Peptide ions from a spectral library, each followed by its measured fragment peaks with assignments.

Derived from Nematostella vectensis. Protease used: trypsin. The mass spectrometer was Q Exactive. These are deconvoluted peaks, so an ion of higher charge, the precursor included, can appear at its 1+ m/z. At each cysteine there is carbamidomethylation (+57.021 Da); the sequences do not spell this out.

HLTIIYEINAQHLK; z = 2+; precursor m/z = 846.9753
129.10	2	y1-18
140.05	1	?
141.91	1	?
147.11	1	y1
159.09	1	?
166.06	1	?
175.12	9	?
178.13	5	?
215.08	1	?
223.16	48	a2
234.12	1	?
251.15	89	b2
260.20	2	y2
271.21	1	?
290.16	7	?
308.17	1	?
316.18	2	?
328.22	1	internal-LTI
334.19	6	b3-18
352.20	12	b3
397.25	11	y3
437.29	2	a4
446.19	1	?
447.27	9	b4-18
465.28	11	b4
500.85	1	?
525.31	2	y4
550.37	2	a5
563.32	1	?
578.37	10	b5
583.31	2	?
596.36	3	y5
615.42	2	?
616.42	12	?
708.88	2	b12-17^2
710.40	8	y6
711.17	1	?
717.38	3	b12^2
731.45	3	?
741.43	3	b6
774.42	3	?
823.48	6	y7
829.46	2	?
852.43	2	?
870.47	3	b7
885.45	2	?
893.45	2	?
893.94	2	?
952.53	6	y8
969.48	3	?
1082.59	2	?
1115.59	31	y9
1185.66	2	?
1228.67	18	y10
1279.69	2	b11-17
1296.70	5	b11
1341.76	16	y11
1424.78	7	y12-18
1442.80	62	y12
1555.90	3	y13
1674.93	28	?
1692.94	100	p
Confidence in the match: 99%

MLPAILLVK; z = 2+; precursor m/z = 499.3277
70.07	25	imm P
71.09	2	?
72.08	6	imm V
73.18	8	?
84.08	4	imm K-17
86.10	23	imm L/I
104.05	18	imm M
120.08	2	?
129.10	7	y1-18
130.09	5	y1-17
136.08	3	?
141.10	8	internal-PA-28
143.12	4	?
147.11	13	y1
169.10	14	internal-PA
172.12	20	?
201.12	9	?
217.14	70	a2
227.18	2	internal-IL
228.13	1	?
245.13	10	b2
246.18	4	y2
254.19	2	?
278.15	2	?
282.18	12	internal-LPA
340.26	2	internal-ILL
359.26	4	y3
367.27	3	?
395.26	18	internal-LPAI
472.35	5	y4
480.35	3	?
494.33	2	?
508.35	15	internal-PAILL
517.31	2	?
585.43	10	y5
607.42	5	internal-PAILLV
656.47	13	y6
753.52	100	y7
770.37	2	?
Confidence in the match: 99%